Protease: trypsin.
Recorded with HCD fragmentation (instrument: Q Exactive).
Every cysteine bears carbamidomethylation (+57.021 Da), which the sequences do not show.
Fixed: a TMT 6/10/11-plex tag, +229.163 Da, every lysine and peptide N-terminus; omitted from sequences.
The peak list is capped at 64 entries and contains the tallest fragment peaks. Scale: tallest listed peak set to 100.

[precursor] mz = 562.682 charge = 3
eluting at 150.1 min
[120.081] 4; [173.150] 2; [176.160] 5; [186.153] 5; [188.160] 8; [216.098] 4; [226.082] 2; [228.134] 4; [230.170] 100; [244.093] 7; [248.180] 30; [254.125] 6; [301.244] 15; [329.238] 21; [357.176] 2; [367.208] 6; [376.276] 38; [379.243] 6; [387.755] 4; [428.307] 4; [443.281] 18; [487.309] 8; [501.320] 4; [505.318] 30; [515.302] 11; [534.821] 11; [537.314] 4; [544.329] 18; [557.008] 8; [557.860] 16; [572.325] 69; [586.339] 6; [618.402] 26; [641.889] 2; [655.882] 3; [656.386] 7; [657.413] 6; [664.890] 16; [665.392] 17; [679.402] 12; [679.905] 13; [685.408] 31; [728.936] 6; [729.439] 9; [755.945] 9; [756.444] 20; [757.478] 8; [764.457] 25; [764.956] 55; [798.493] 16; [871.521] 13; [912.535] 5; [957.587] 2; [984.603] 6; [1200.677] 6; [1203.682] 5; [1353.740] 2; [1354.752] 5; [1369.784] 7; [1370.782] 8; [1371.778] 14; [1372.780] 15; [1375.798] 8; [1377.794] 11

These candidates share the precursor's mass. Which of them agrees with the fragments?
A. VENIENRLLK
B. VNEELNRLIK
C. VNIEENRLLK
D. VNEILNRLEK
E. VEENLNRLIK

D
b and y ions with a match: 8 for A, 7 for B, 7 for C, 15 for D and 4 for E.

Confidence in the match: 0.99
Explained peaks:
m/z 216.098: internal-NE-28
m/z 226.082: internal-NE-18
m/z 228.134: internal-LN
m/z 230.170: cleaved tag
m/z 244.093: internal-NE
m/z 301.244: a1
m/z 329.238: b1
m/z 357.176: internal-NEI
m/z 376.276: y1
m/z 379.243: y4-17^2
m/z 387.755: y4^2
m/z 443.281: b2
m/z 487.309: y2-18
m/z 501.320: y6^2
m/z 505.318: y2
m/z 534.821: b7^2
m/z 544.329: a3
m/z 557.008: p-17^3
m/z 557.860: y7^2
m/z 572.325: b3
m/z 618.402: y3
m/z 655.882: b9^2
m/z 657.413: a4
m/z 679.402: y9^2
m/z 679.905: y9^2 M+1
m/z 685.408: b4
m/z 757.478: y4-17
m/z 798.493: b5
m/z 871.521: y5-17
m/z 912.535: b6
m/z 984.603: y6-17